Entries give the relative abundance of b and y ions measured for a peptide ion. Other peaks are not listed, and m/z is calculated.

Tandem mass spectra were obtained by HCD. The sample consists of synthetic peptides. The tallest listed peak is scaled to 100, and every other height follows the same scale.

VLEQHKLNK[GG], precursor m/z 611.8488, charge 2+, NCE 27
[
213.160,77 = b2
261.156,78 = y1
342.202,32 = b3
375.199,57 = y2
470.261,33 = b4
488.283,31 = y3
505.773,100 = y7(2+)
562.315,81 = y8(2+)
607.320,26 = b5
616.378,43 = y4
753.437,71 = y5
848.499,44 = b7
962.542,48 = b8
1010.538,80 = y7
]

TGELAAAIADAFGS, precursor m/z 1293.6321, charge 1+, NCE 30
[
288.119,14 = b3
310.140,3 = y3
401.203,16 = b4
472.240,25 = b5
543.277,48 = b6
614.314,100 = b7
727.398,38 = b8
798.436,12 = b9
913.463,14 = b10
984.500,10 = b11
]

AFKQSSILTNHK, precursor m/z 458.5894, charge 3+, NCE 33
[
147.113,13 = y1
219.113,10 = b2
250.135,6 = y4(2+)
281.653,2 = b5(2+)
284.172,42 = y2
306.677,17 = y5(2+)
325.169,6 = b6(2+)
347.208,4 = b3
363.219,2 = y6(2+)
398.215,29 = y3
438.253,15 = b8(2+)
450.251,2 = y8(2+)
475.266,11 = b4
499.262,92 = y4
514.280,4 = y9(2+)
562.298,8 = b5
578.328,17 = y10(2+)
612.346,100 = y5
649.330,29 = b6
651.862,4 = y11(2+)
725.430,13 = y6
762.414,10 = b7
812.462,5 = y7
899.495,8 = y8
1027.553,5 = y9
]

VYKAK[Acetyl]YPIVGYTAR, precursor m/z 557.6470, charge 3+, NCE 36
[
175.119,12 = y1
246.156,2 = y2
263.139,5 = b2
316.692,3 = b5(2+)
347.204,6 = y3
398.224,5 = b6(2+)
438.751,2 = y8(2+)
446.750,4 = b7(2+)
462.271,3 = b4
510.267,11 = y4
567.289,73 = y5
632.377,13 = b5
666.357,100 = y6
779.441,11 = y7
795.440,35 = b6
876.494,19 = y8
1005.577,4 = b8
1039.557,2 = y9
]

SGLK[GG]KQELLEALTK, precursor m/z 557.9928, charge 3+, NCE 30
[
145.061,11 = b2
147.113,19 = y1
248.160,27 = y2
258.145,9 = b3
337.708,6 = y6(2+)
361.245,12 = y3
378.722,10 = b6(2+)
432.282,27 = y4
443.243,22 = b7(2+)
499.785,20 = b8(2+)
500.283,23 = b4
556.327,8 = b9(2+)
561.324,63 = y5
586.848,21 = y10(2+)
620.848,8 = b10(2+)
656.367,12 = b11(2+)
674.408,100 = y6
707.917,58 = y11(2+)
712.909,5 = b12(2+)
756.436,10 = b6
764.459,18 = y12(2+)
787.492,44 = y7
792.970,11 = y13(2+)
885.479,11 = b7
916.535,20 = y8
998.563,7 = b8
1044.594,6 = y9
]

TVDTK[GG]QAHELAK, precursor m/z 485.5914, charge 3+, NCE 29
[
147.113,11 = y1
201.123,20 = b2
218.150,10 = y2
316.150,2 = b3
331.234,6 = y3
460.277,7 = y4
519.788,17 = y8(2+)
570.312,24 = y9(2+)
597.336,10 = y5
619.312,16 = b10(2+)
627.826,100 = y10(2+)
668.373,14 = y6
677.360,11 = y11(2+)
796.431,12 = y7
]

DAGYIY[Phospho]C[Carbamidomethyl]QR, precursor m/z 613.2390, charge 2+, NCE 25
[
175.119,6 = y1
187.071,16 = b2
244.093,32 = b3
303.178,3 = y2
407.156,29 = b4
410.165,27 = y5(2+)
463.208,13 = y3
491.696,29 = y6(2+)
520.207,25 = y7(2+)
555.726,5 = y8(2+)
706.238,100 = y4
819.322,98 = y5
982.385,11 = y6
1039.407,26 = y7
]

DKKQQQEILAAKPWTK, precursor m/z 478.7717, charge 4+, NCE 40
[
147.113,52 = y1
244.129,13 = b2
248.160,34 = y2
250.645,1 = b4(2+)
266.150,20 = y4(2+)
314.674,4 = b5(2+)
330.197,2 = y5(2+)
365.716,3 = y6(2+)
372.224,4 = b3
378.704,3 = b6(2+)
401.235,9 = y7(2+)
434.240,27 = y3
443.225,12 = b7(2+)
457.777,6 = y8(2+)
499.767,12 = b8(2+)
500.283,10 = b4
514.288,3 = y13(3+)
531.293,100 = y4
628.341,3 = b5
659.388,9 = y5
730.425,12 = y6
756.400,4 = b6
801.462,14 = y7
885.442,6 = b7
914.546,5 = y8
998.527,3 = b8
]

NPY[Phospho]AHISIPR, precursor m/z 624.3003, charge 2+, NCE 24
[
175.119,5 = y1
212.103,9 = b2
272.172,35 = y2
385.256,8 = y3
455.133,5 = b3
472.288,39 = y4
518.752,17 = y8(2+)
526.170,17 = b4
567.279,100 = y9(2+)
585.372,17 = y5
663.229,16 = b5
722.431,25 = y6
776.313,27 = b6
793.468,21 = y7
863.345,3 = b7
976.429,13 = b8
1036.498,10 = y8
]

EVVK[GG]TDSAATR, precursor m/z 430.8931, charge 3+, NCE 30
[
174.106,4 = y3(2+)
175.119,24 = y1
229.118,11 = b2
276.167,25 = y2
347.204,100 = y3
418.241,53 = y4
482.246,19 = y8(2+)
505.273,81 = y5
531.781,15 = y9(2+)
620.300,46 = y6
721.348,42 = y7
]

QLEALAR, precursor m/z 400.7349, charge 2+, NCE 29
[
175.119,31 = y1
242.150,3 = b2
246.156,36 = y2
359.240,31 = y3
430.277,59 = y4
559.320,100 = y5
672.404,9 = y6
]

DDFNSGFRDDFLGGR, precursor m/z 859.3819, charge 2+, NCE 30
[
175.119,5 = y1
231.061,1 = b2
232.140,1 = y2
289.162,4 = y3
378.130,2 = b3
402.246,2 = y4
492.173,1 = b4
549.314,32 = y5
570.283,3 = y10(2+)
579.205,2 = b5
613.799,3 = y11(2+)
664.341,12 = y6
670.821,2 = y12(2+)
744.355,100 = y13(2+)
779.368,4 = y7
801.868,51 = y14(2+)
939.396,5 = b8
1054.422,10 = b9
1169.449,19 = b10
1316.518,3 = b11
1429.602,2 = b12
1543.645,2 = b14
]